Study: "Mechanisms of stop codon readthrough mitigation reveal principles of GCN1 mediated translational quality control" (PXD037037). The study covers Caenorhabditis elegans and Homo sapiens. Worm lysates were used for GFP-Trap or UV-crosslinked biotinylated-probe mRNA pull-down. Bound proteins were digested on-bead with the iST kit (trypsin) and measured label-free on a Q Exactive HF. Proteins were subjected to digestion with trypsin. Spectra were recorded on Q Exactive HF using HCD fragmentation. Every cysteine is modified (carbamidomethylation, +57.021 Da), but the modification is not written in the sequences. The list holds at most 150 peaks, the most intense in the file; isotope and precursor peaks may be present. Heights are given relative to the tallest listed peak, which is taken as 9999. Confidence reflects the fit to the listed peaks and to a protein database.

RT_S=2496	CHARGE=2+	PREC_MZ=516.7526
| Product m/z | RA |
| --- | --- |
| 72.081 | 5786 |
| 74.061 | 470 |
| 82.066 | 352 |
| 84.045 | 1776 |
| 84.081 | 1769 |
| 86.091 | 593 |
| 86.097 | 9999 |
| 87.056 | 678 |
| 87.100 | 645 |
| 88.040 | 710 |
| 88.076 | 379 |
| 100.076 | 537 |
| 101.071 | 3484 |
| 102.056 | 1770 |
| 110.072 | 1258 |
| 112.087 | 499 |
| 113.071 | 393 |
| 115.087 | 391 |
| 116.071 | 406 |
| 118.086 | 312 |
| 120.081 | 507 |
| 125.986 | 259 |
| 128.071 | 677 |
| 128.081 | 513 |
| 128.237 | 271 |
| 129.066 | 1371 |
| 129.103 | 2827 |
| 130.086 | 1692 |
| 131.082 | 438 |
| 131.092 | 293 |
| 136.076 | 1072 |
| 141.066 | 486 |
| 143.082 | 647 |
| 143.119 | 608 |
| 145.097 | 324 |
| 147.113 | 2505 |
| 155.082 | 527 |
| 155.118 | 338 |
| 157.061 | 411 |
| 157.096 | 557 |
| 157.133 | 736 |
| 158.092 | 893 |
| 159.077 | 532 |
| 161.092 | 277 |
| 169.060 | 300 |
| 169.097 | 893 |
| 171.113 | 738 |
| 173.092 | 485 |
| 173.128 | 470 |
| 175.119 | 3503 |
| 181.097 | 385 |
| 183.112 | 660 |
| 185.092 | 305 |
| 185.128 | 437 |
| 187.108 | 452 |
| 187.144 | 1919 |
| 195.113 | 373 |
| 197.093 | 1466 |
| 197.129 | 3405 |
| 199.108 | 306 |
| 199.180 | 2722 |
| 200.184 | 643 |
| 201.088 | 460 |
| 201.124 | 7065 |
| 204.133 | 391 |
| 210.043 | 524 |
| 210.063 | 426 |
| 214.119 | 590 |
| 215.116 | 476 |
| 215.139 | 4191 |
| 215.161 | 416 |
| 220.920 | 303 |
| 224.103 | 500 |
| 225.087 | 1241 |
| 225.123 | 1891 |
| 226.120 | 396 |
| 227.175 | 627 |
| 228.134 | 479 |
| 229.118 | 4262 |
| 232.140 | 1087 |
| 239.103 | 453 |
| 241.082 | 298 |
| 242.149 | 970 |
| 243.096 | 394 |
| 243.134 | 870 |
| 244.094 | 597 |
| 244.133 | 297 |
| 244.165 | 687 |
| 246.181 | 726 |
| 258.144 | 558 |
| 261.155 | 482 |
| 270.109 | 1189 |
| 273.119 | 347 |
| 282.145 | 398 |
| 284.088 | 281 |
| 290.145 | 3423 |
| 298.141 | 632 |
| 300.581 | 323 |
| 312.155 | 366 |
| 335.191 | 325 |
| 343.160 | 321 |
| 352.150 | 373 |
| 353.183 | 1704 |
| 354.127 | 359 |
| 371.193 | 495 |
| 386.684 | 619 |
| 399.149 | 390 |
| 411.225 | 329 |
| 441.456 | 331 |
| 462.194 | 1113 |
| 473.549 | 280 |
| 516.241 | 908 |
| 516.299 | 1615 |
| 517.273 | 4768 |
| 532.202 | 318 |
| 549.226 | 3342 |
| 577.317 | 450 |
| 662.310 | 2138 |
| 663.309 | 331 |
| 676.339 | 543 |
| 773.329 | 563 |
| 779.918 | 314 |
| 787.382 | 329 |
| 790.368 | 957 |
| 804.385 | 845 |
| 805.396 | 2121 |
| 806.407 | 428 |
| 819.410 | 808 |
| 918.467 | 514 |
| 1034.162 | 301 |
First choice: ELQLSGDDR
Estimated probability: 99%
Other possibilities: n/a
Calculated monoisotopic mass: 1031.4884 Da | Explained intensity: 33% | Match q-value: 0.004 | Protein match: Cytochrome c oxidase assembly protein COX20, mitochondrial (C26B2.7, Q18196) | Organism: Caenorhabditis elegans | Precursor neutral mass: 1031.491 Da | Residues the ladder does not order: E1-L2, G6-D7
Ion assignments: imm(E-H2O) = 84.045 | imm(L/I) = 86.097 | imm(L/I) isotope = 87.100 | imm(D) = 88.040 | imm(Q) = 101.071 | a1 = 102.056 | imm(R-NH3) = 112.087 | y1-NH3 = 158.092 | y1 = 175.119 | a2 = 215.139 | b2-H2O = 225.123 | b2 = 243.134 | internal LSG = 258.144 | y2-NH3 = 273.119 | y2 = 290.145 | b3-H2O = 353.183 | b3 = 371.193 | y7-H2O++ = 386.684 | y4 = 462.194 | y5-NH3 = 532.202 | y5 = 549.226 | y6 = 662.310 | y6 isotope = 663.309 | y7 = 790.368